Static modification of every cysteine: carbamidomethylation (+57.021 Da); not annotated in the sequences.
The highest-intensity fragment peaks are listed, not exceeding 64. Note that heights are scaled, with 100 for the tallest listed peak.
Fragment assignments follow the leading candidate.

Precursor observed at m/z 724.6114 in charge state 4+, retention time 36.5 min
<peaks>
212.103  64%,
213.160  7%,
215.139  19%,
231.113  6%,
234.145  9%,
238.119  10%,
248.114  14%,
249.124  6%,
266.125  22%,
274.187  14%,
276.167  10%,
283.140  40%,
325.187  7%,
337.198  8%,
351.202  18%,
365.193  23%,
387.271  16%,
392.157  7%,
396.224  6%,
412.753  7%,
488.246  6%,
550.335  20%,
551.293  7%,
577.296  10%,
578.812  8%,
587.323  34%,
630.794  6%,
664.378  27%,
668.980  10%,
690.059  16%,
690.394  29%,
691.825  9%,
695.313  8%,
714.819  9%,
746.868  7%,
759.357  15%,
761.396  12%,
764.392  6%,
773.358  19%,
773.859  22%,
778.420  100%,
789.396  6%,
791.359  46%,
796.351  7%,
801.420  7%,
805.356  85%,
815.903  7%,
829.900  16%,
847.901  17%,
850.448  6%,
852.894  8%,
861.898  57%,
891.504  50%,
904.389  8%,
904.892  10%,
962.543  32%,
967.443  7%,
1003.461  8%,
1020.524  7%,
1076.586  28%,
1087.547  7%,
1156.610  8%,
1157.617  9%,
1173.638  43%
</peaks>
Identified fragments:
274.187 → y2
387.271 → y3
550.335 → y4
664.378 → y5
778.420 → y6
891.504 → y7
962.543 → y8
1076.586 → y9
1173.638 → y10
587.323 → y10(2+)
266.125 → b3
365.193 → b4
551.293 → b6
630.794 → b11(2+)
695.313 → b12(2+)
805.356 → b14(2+)
861.898 → b15(2+)
967.443 → b17(2+)
668.980 → b18(3+)
761.396 → y6-NH3
1156.610 → y10-NH3
578.812 → y10-NH3(2+)
248.114 → b3-H2O
714.819 → b13-H2O(2+)
796.351 → b14-H2O(2+)
852.894 → b15-H2O(2+)
337.198 → a4
212.103 → PN internal
213.160 → LV internal
283.140 → PNA internal
325.187 → LPN internal
392.157 → NNY internal
396.224 → LPNA internal
488.246 → YLPN internal
1157.617 → y10-NH3 iso1
Best hit: HGAVSVM(+15.99)QYRDEGYLPNALNNYLVR (very strong, 99%)
Mods: oxidation on M7
Theoretical neutral mass: 2894.4134 Da
Precursor error: +1.1 ppm
Protein match: Glutamate--tRNA ligase (gltX, B6EJQ3)
Residues: 245-269
Order not fixed by the main ion series: H1-A3, S5-V6, M7-D11, G13-Y14, V24-R25

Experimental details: The sample was prepared from Aliivibrio salmonicida LFI1238. Sample conditions: strain: LFI1238; medium: minimal medium with 1% beta-chitin as sole carbon source; time: mid-exponential phase. Enzyme: trypsin. Spectra were acquired by HCD fragmentation; the instrument was Q Exactive.